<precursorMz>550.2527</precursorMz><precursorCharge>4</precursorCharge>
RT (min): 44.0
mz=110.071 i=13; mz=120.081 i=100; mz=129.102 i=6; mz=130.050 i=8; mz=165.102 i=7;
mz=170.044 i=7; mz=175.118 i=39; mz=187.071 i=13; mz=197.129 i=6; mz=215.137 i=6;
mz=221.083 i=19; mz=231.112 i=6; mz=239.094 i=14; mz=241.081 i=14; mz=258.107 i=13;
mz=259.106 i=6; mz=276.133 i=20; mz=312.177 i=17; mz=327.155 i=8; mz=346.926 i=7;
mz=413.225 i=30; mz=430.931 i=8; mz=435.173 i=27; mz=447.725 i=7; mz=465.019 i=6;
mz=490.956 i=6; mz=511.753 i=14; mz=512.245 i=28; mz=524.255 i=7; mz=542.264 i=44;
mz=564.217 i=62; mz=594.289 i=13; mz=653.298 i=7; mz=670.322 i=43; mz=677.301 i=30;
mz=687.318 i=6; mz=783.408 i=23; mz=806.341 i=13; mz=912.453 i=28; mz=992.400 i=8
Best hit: EWHELEGEFQELQETHR picked at isotope +1
Probability correct: 90%
Molecular formula: C96H137N27O33 | Calculated mass: 2195.9872 Da | Explained intensity: 83% | Bonds covered: 9 of 16 | Protein: Transmembrane protein 120B (TMEM120B, A0PK00) | Residues: 11-27 | Taxon: Homo sapiens | Order not shown by the fragments: E1-E6, G7-E8, F9-Q10
Assigned peaks:
mz=110.071 i=13 label=imm. H; mz=120.081 i=100 label=imm. F; mz=129.102 i=6 label=unknown; mz=130.050 i=8 label=unknown; mz=165.102 i=7 label=unknown;
mz=170.044 i=7 label=unknown; mz=175.118 i=39 label=y1; mz=187.071 i=13 label=internal EG; mz=197.129 i=6 label=unknown; mz=215.137 i=6 label=unknown;
mz=221.083 i=19 label=unknown; mz=231.112 i=6 label=unknown; mz=239.094 i=14 label=unknown; mz=241.081 i=14 label=unknown; mz=258.107 i=13 label=internal QE;
mz=259.106 i=6 label=unknown; mz=276.133 i=20 label=internal FQ; mz=312.177 i=17 label=y2; mz=327.155 i=8 label=y5-NH3^2+; mz=346.926 i=7 label=unknown;
mz=413.225 i=30 label=y3; mz=430.931 i=8 label=unknown; mz=435.173 i=27 label=b3-H2O; mz=447.725 i=7 label=y7-H2O^2+; mz=465.019 i=6 label=unknown;
mz=490.956 i=6 label=unknown; mz=511.753 i=14 label=y8-H2O^2+; mz=512.245 i=28 label=y8-NH3^2+; mz=524.255 i=7 label=y4-H2O; mz=542.264 i=44 label=y4;
mz=564.217 i=62 label=b4-H2O; mz=594.289 i=13 label=y9^2+; mz=653.298 i=7 label=y5-NH3; mz=670.322 i=43 label=y5; mz=677.301 i=30 label=b5-H2O;
mz=687.318 i=6 label=y11^2+; mz=783.408 i=23 label=y6; mz=806.341 i=13 label=b6-H2O; mz=912.453 i=28 label=y7; mz=992.400 i=8 label=b8-H2O

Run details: The sample was sourced from Homo sapiens. Protease: trypsin. Fragmentation by HCD.